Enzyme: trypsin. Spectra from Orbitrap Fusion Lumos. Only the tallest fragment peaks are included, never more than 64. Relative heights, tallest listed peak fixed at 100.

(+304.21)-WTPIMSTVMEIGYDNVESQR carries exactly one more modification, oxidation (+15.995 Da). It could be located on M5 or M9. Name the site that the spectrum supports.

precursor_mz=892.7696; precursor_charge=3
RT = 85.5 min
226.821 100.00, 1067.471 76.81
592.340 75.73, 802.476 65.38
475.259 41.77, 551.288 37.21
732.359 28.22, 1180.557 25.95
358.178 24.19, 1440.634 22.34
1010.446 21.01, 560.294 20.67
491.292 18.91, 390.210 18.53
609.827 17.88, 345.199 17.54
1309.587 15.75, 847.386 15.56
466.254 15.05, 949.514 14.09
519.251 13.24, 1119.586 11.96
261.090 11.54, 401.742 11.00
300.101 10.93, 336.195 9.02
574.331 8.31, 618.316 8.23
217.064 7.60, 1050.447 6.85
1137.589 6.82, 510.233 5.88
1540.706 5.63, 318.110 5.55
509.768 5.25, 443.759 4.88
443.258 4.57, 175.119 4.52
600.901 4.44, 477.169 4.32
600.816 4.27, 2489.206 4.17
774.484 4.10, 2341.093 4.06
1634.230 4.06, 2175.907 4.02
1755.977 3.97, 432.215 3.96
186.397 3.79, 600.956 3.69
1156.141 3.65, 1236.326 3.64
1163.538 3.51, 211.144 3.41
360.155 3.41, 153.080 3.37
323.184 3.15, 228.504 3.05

The modification is located at M5, i.e. (+304.21)-WTPIM(+15.99)STVMEIGYDNVESQR. Ion evidence (b5 at 949.514, b7 at 1137.589 and y12 at 1440.634) fits M5, not M9.

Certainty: 99%
Peak identities: y9 (1067.471) | b2 (592.340) | b4 (802.476) | y6 (732.359) | y10 (1180.557) | int PIM(+15.99) (358.178) | y12 (1440.634) | y8 (1010.446) | b1 (491.292) | y3 (390.210) | y11 (1309.587) | y7 (847.386) | b5 (949.514) | y4 (519.251) | b7-H2O (1119.586) | int ME (261.090) | b2-H2O (574.331) | y5 (618.316) | y9-NH3 (1050.447) | b7 (1137.589) | y1 (175.119) | a4 (774.484) | y10-NH3 (1163.538) | int PI (211.144) | int VME (360.155)